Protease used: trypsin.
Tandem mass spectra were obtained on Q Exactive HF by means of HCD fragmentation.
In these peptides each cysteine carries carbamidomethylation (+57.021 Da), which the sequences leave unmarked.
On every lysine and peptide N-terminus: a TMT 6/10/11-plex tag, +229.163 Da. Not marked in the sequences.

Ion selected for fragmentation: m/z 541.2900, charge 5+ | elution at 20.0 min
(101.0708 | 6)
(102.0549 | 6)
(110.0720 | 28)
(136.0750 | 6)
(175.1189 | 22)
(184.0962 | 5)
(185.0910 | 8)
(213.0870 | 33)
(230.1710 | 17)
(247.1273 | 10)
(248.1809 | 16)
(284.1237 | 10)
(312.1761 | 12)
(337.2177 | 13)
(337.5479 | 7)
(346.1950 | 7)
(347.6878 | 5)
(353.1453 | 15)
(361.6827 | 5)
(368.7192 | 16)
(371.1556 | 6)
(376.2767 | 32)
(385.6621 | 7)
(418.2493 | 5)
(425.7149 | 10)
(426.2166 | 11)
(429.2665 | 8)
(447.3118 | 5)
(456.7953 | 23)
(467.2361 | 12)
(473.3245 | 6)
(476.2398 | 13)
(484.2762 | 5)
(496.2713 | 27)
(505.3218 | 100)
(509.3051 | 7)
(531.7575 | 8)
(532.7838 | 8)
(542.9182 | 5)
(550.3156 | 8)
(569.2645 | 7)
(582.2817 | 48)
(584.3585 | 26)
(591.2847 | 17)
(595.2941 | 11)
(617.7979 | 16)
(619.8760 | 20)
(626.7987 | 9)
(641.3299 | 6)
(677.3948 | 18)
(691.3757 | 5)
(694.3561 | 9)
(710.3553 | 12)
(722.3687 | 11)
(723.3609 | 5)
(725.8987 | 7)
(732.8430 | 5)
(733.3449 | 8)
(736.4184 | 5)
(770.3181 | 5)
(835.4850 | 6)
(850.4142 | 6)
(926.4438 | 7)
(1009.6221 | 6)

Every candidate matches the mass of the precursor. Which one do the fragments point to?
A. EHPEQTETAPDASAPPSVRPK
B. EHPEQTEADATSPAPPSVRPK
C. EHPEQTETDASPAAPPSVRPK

Option: A; peptide: EHPEQTETAPDASAPPSVRPK.

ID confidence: 0.99
Ion assignments:
ion	m/z
imm Q	101.0708
imm E	102.0549
imm H	110.0720
internal PS	185.0910
internal PD	213.0870
whole tag	230.1710
internal APD	284.1237
y7+++	337.2177
b4++	361.6827
internal PDAS	371.1556
y1+	376.2767
b5++	425.7149
y6++	456.7953
b6-H2O++	467.2361
y2+	473.3245
b6++	476.2398
y12+++	484.2762
b2+	496.2713
y7++	505.3218
b7-H2O++	531.7575
b8-H2O++	582.2817
y9++	584.3585
b8++	591.2847
b9-H2O++	617.7979
y10++	619.8760
b9++	626.7987
y11++	677.3948
b4+	722.3687
b11++	732.8430
b11++ 13C	733.3449
b5+	850.4142
y7+	1009.6221